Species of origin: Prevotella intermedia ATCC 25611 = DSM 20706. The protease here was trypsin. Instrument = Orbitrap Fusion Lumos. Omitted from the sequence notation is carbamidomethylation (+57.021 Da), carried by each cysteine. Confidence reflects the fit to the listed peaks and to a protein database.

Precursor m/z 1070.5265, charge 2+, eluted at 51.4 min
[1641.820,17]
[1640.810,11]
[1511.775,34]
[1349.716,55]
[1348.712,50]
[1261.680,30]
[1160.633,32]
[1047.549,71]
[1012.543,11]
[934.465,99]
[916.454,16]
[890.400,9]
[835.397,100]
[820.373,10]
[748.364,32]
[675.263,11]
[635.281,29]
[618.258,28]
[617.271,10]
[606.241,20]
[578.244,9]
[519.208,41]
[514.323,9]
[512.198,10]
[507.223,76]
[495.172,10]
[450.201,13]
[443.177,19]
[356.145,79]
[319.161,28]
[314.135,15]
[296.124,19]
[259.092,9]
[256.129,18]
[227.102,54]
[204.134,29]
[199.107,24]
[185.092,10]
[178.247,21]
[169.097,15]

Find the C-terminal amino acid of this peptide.
Lysine, i.e. K.

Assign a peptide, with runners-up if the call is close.
* VSSPEEYSTLIVSLQGMDGK: 99%

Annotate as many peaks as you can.
m/z 835.397: y8
m/z 934.465: y9
m/z 356.145: PEE internal
m/z 507.223: y5
m/z 1047.549: y10
m/z 1349.716: y13 iso1
m/z 227.102: PE internal
m/z 1348.712: y13
m/z 519.208: PEEY internal
m/z 1511.775: y14
m/z 748.364: y7
m/z 1160.633: y11
m/z 1261.680: y12
m/z 635.281: y6
m/z 204.134: y2
m/z 319.161: y3
m/z 618.258: y6-NH3
m/z 199.107: PE-CO internal
m/z 606.241: PEEYS internal
m/z 443.177: SPEE internal
m/z 296.124: SPE-H2O internal
m/z 256.129: b3-H2O
m/z 1641.820: y15 iso1
m/z 916.454: y9-H2O
m/z 314.135: SPE internal
m/z 169.097: b2-H2O
m/z 450.201: y4
m/z 1640.810: y15
m/z 185.092: SP internal
m/z 617.271: y6-H2O
m/z 259.092: EE internal

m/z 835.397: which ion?
mz=835.397; ion=y8; description=the last 8 residues (SLQGMDGK), charge 1+

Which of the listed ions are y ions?
y2, y3, y4, y5, y6, y7, y8, y9, y10, y11, y12, y13, y14 and y15.